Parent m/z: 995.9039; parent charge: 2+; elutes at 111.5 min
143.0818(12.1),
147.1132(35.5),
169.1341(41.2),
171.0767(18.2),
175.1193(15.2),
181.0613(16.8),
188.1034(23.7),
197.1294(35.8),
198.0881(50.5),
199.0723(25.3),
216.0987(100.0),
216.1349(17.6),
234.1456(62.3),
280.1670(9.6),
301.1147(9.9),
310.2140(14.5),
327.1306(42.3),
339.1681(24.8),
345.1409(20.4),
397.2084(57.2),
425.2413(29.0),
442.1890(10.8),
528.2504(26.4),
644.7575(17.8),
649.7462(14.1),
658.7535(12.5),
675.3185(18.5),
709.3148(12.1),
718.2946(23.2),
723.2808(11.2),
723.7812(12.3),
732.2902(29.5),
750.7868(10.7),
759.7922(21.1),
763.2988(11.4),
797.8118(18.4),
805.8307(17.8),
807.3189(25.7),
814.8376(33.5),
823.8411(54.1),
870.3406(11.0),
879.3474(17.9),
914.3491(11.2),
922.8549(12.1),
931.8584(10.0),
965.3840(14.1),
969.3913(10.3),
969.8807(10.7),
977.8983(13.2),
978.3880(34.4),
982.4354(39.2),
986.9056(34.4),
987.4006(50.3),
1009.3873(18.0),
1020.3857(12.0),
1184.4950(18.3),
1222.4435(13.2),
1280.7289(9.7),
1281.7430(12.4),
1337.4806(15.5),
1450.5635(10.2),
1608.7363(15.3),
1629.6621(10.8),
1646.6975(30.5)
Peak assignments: y1 +K at 147.1132 | y2 +S at 234.1456 | y3 +Y at 397.2084 | y4 +M at 528.2504 | y5 +F at 675.3185 | y8 +GSY at 982.4354 | y10 +SD at 1184.4950 | y11 +D[+37.9469] at 1337.4806 | y12 +L at 1450.5635 | y14^2 +PV at 823.8411 | b2 +NT at 216.0987 | b3 +E at 345.1409 | b7 at 807.3189 | b9 +SD at 1009.3873 | y2-18 at 216.1349 | y14-17 at 1629.6621 | y14-18^2 at 814.8376 | b2-18 at 198.0881 | b2-17 at 199.0723 | b3-18 at 327.1306 | a2 at 188.1034 | prec-18^2 at 986.9056 | prec-17^2 at 987.4006 | int PV-28 at 169.1341 | int PV at 197.1294 | int PVL at 310.2140
Ranking:
1) NTEPVLDSDGSYFMYSK + a calcium ion in place of two protons (+37.947 Da) (site open) - 90%
Neutral mass: 1989.793 Da

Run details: Protein cleavage by trypsin. Fragmentation was carried out by HCD, with Q Exactive HF as the instrument.